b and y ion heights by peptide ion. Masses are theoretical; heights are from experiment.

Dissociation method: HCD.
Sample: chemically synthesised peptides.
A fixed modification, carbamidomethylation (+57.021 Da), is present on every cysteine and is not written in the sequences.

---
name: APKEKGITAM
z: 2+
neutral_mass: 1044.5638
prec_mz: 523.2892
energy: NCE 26
mz: [150.058, 169.097, 221.095, 322.143, 362.721, 413.245, 426.235, 439.244, 448.764, 487.771, 724.435, 749.386, 825.483, 877.481, 896.520]
intensity: [27, 14, 22, 15, 7, 31, 13, 44, 55, 100, 25, 42, 25, 35, 9]
ann: ["y1+", "b2+", "y2+", "y3+", "b7++", "b8++", "b4+", "y8++", "b9++", "y9++", "b7+", "y7+", "b8+", "y8+", "b9+"]

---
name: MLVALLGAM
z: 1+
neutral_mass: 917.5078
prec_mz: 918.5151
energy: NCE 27
mz: [245.132, 344.200, 415.237, 528.321, 641.405, 698.427, 769.464]
intensity: [40, 33, 99, 100, 34, 22, 18]
ann: ["b2+", "b3+", "b4+", "b5+", "b6+", "b7+", "b8+"]

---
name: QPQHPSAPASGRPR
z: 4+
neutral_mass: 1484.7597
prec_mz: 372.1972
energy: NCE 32
mz: [175.119, 226.119, 247.477, 272.172, 286.667, 322.185, 332.518, 370.712, 378.204, 406.230, 449.746, 485.294, 498.273, 566.802, 572.326, 643.363, 740.416, 898.485]
intensity: [6, 2, 9, 7, 5, 20, 19, 100, 2, 23, 60, 4, 60, 2, 10, 8, 10, 3]
ann: ["y1+", "b2+", "y7+++", "y2+", "y5++", "y6++", "y10+++", "y7++", "y11+++", "y8++", "y9++", "y4+", "y10++", "y11++", "y5+", "y6+", "y7+", "y9+"]

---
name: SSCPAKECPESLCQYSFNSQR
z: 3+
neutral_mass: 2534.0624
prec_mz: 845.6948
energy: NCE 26
mz: [175.071, 175.119, 303.178, 335.102, 369.680, 390.210, 432.155, 451.212, 460.684, 503.192, 504.252, 509.210, 515.241, 573.731, 595.256, 617.247, 631.287, 651.321, 651.798, 673.789, 695.314, 738.353, 753.805, 760.329, 808.362, 817.834, 888.377, 899.366, 901.416, 920.360, 942.882, 1016.416, 1016.946, 1029.475, 1052.465, 1100.991, 1146.455, 1181.006, 1189.505, 1233.487, 1302.590, 1346.572, 1389.622, 1506.602, 1518.664, 1615.717, 1634.661, 1775.748, 1797.724, 1904.790]
intensity: [3, 9, 5, 11, 1, 17, 1, 3, 1, 4, 28, 1, 3, 7, 15, 14, 3, 32, 3, 6, 1, 100, 4, 7, 11, 6, 2, 14, 86, 29, 2, 1, 4, 53, 2, 35, 13, 4, 55, 11, 10, 16, 9, 4, 1, 3, 2, 1, 1, 1]
ann: ["b2+", "y1+", "y2+", "b3+", "y6++", "y3+", "b4+", "y7++", "b8++", "b5+", "y4+", "b9++", "y8++", "b10++", "y9++", "b11++", "b6+", "y5+", "y10++", "b12++", "y11++", "y6+", "b13++", "b7+", "y13++", "b14++", "y14++", "b15++", "y7+", "b8+", "b16++", "b17++", "y16++", "y8+", "y17++", "y18++", "b10+", "y19++", "y9+", "b11+", "y10+", "b12+", "y11+", "b13+", "y12+", "y13+", "b14+", "y14+", "b15+", "y15+"]

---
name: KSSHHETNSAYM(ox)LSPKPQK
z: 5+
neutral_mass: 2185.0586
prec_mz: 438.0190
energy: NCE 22
mz: [147.113, 299.190, 307.811, 336.821, 342.706, 369.867, 372.224, 399.248, 404.191, 440.225, 461.212, 472.765, 504.728, 540.247, 554.297, 589.816, 597.372, 621.779, 633.332, 684.404, 797.488]
intensity: [5, 5, 5, 9, 5, 13, 7, 7, 3, 3, 32, 45, 58, 26, 100, 7, 9, 7, 4, 7, 9]
ann: ["y1+", "y5++", "b8+++", "b9+++", "y6++", "y9+++", "y3+", "y7++", "b7++", "b4+", "b8++", "y8++", "b9++", "b10++", "y9++", "y10++", "y5+", "b11++", "y11++", "y6+", "y7+"]

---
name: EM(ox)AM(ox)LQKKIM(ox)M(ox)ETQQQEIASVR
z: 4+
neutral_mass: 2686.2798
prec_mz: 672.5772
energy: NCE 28
mz: [175.119, 273.174, 274.187, 277.085, 361.219, 432.257, 543.917, 545.341, 586.603, 629.289, 674.383, 714.989, 802.442, 805.374, 815.371, 848.406, 879.401, 912.453, 943.430, 1071.981]
intensity: [11, 6, 5, 5, 31, 97, 6, 100, 6, 17, 85, 8, 35, 5, 14, 6, 36, 7, 25, 10]
ann: ["y1+", "y5++", "y2+", "b2+", "y3+", "y4+", "b13+++", "y5+", "b14+++", "b15+++", "y6+", "b17+++", "y7+", "b20+++", "b13++", "y14++", "b14++", "y15++", "b15++", "b17++"]

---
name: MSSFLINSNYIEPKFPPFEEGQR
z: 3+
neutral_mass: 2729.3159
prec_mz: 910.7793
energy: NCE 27
mz: [175.119, 219.080, 306.112, 360.199, 453.180, 480.233, 489.242, 566.264, 666.341, 679.348, 787.404, 862.405, 925.957, 959.458, 969.473, 1026.495, 1083.037, 1106.526, 1139.579, 1213.113, 1234.621, 1256.629, 1300.145, 1331.674, 1460.717]
intensity: [5, 20, 17, 6, 13, 26, 8, 26, 27, 8, 5, 9, 10, 77, 30, 100, 75, 19, 41, 10, 7, 10, 8, 40, 6]
ann: ["y1+", "b2+", "b3+", "y3+", "b4+", "y8++", "y4+", "b5+", "y11++", "b6+", "y13++", "y7+", "y15++", "y8+", "y16++", "y17++", "y18++", "y9+", "y19++", "y20++", "y10+", "y21++", "y22++", "y11+", "y12+"]

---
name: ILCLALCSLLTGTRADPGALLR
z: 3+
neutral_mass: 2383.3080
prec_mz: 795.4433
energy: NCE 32
mz: [175.119, 227.175, 387.206, 500.290, 563.820, 571.327, 614.344, 626.398, 670.886, 727.428, 770.944, 844.442, 850.959, 907.501, 943.020, 999.562, 1079.577, 1136.119]
intensity: [7, 17, 33, 3, 4, 6, 7, 100, 6, 5, 14, 1, 44, 44, 60, 34, 37, 3]
ann: ["y1+", "b2+", "b3+", "b4+", "y11++", "b5+", "y12++", "y6+", "y13++", "y14++", "y15++", "b7+", "y16++", "y17++", "y18++", "y19++", "y20++", "y21++"]

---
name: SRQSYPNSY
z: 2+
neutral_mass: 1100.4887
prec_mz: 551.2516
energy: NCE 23
mz: [182.081, 244.140, 269.113, 311.651, 360.177, 372.199, 383.156, 417.199, 459.231, 460.715, 480.209, 622.294, 643.272, 719.347, 730.304, 833.390, 858.363, 920.422]
intensity: [14, 2, 22, 1, 5, 1, 1, 6, 5, 30, 53, 100, 3, 1, 1, 22, 1, 12]
ann: ["y1+", "b2+", "y2+", "b5++", "b6++", "b3+", "y3+", "b7++", "b4+", "b8++", "y4+", "b5+", "y5+", "b6+", "y6+", "b7+", "y7+", "b8+"]

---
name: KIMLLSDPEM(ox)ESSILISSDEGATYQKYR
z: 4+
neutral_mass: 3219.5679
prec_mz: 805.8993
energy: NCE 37
mz: [175.119, 242.186, 338.182, 373.227, 379.203, 465.246, 466.277, 486.311, 493.756, 558.278, 587.796, 594.336, 599.395, 615.791, 659.307, 686.427, 702.823, 757.399, 759.365, 801.454, 807.381, 815.907, 858.447, 872.449, 915.965, 929.484, 959.481, 986.505, 1027.549, 1115.548, 1174.585, 1230.575, 1232.595, 1317.607, 1390.659, 1404.639, 1517.723, 1630.807]
intensity: [37, 10, 35, 18, 5, 5, 34, 34, 19, 28, 7, 33, 46, 13, 32, 18, 81, 53, 41, 87, 7, 26, 66, 11, 8, 28, 7, 98, 35, 47, 19, 48, 12, 34, 7, 100, 25, 8]
ann: ["y1+", "b2+", "y2+", "b3+", "y5++", "y7++", "y3+", "b4+", "y8++", "y9++", "b10++", "y4+", "b5+", "y10++", "y11++", "b6+", "y12++", "y5+", "y13++", "b7+", "y21+++", "y14++", "y6+", "y15++", "y16++", "y7+", "y17++", "y8+", "b9+", "y9+", "b10+", "y10+", "b23++", "y11+", "b12+", "y12+", "y13+", "y14+"]

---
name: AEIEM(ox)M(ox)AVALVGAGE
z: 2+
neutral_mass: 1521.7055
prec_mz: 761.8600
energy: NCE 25
mz: [148.060, 201.087, 205.082, 276.119, 314.171, 333.140, 432.209, 545.293, 590.249, 616.330, 715.398, 737.284, 808.322, 907.390, 978.427, 1091.511, 1190.580, 1247.601]
intensity: [43, 12, 99, 21, 5, 85, 52, 29, 6, 20, 5, 7, 20, 43, 100, 71, 22, 8]
ann: ["y1+", "b2+", "y2+", "y3+", "b3+", "y4+", "y5+", "y6+", "b5+", "y7+", "y8+", "b6+", "b7+", "b8+", "b9+", "b10+", "b11+", "b12+"]

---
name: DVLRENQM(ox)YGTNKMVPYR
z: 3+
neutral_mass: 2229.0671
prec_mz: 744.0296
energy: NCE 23
mz: [175.119, 428.220, 435.235, 454.245, 501.737, 534.303, 614.811, 665.344, 855.432, 898.427, 1008.530, 1028.485, 1065.551]
intensity: [64, 23, 98, 23, 31, 24, 19, 97, 24, 56, 25, 100, 27]
ann: ["y1+", "b7++", "y3+", "y7++", "b8++", "y4+", "y10++", "y5+", "b7+", "b15++", "y8+", "b17++", "y9+"]

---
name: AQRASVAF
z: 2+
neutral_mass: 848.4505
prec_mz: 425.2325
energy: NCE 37
mz: [166.086, 200.103, 214.124, 237.123, 257.640, 356.204, 427.241, 514.273, 613.342, 650.362, 684.379, 778.421]
intensity: [100, 4, 1, 17, 1, 11, 6, 44, 42, 3, 18, 1]
ann: ["y1+", "b2+", "b4++", "y2+", "b5++", "b3+", "b4+", "b5+", "b6+", "y6+", "b7+", "y7+"]